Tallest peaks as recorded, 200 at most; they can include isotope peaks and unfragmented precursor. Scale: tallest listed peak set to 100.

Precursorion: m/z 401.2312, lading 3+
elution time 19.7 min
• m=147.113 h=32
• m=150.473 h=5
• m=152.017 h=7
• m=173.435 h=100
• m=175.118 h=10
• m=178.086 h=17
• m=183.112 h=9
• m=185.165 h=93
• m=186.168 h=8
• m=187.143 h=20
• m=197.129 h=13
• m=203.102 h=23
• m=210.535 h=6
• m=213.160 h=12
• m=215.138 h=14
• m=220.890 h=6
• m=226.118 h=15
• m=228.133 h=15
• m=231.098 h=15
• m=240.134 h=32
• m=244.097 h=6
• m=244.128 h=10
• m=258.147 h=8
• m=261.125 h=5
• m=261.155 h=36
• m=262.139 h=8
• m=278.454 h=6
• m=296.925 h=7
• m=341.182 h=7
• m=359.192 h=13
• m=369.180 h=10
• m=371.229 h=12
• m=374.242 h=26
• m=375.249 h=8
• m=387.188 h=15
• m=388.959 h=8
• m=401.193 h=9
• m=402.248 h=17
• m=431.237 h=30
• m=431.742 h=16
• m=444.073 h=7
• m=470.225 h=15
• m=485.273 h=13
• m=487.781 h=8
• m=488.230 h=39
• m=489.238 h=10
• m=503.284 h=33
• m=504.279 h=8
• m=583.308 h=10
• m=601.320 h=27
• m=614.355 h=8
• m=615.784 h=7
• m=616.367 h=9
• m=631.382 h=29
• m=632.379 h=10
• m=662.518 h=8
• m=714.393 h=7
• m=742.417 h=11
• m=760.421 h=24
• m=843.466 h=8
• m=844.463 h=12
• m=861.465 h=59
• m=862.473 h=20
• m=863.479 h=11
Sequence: GAVITEKEINK [almost certain, 99%]
Modifications: none
Chemical formula: C52H92N14O18
Precursor error: +0.3 ppm
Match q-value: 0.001
Source protein: D-3-phosphoglycerate dehydrogenase (serA, Q18AJ3)
Location: 209-219
Taxon: Clostridioides difficile
Fragment ions:
147.11: y1
228.13: b3
244.13: y2-NH3
261.16: y2
341.18: internal TEK-H2O
359.19: internal TEK
369.18: internal EKE-H2O
371.23: internal KEI
374.24: y3
375.25: y3 isotope
387.19: internal EKE
431.24: y7++
431.74: y7++ isotope
485.27: y4-H2O
487.78: y8++
503.28: y4
614.36: y5-NH3
631.38: y5
742.42: y6-H2O
760.42: y6
843.47: y7-H2O
861.47: y7
862.47: y7 isotope
863.48: y7 2nd isotope

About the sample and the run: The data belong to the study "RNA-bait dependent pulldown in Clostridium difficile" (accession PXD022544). This sample is of Clostridioides difficile 630 origin. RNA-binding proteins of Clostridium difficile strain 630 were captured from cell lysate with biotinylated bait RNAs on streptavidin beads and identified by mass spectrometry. Bait RNAs coupled to adaptor-biotin streptavidin Dynabeads M-270; lysate applied, washed, eluted with LDS sample buffer; LC-MS/MS on Orbitrap Fusion. Experimental condition: strain: 630; material: cell lysate; extract: RNA-bait pull-down eluate (streptavidin beads). The sample was digested using trypsin. Instrument used: Orbitrap Fusion. Fragmentation used: HCD.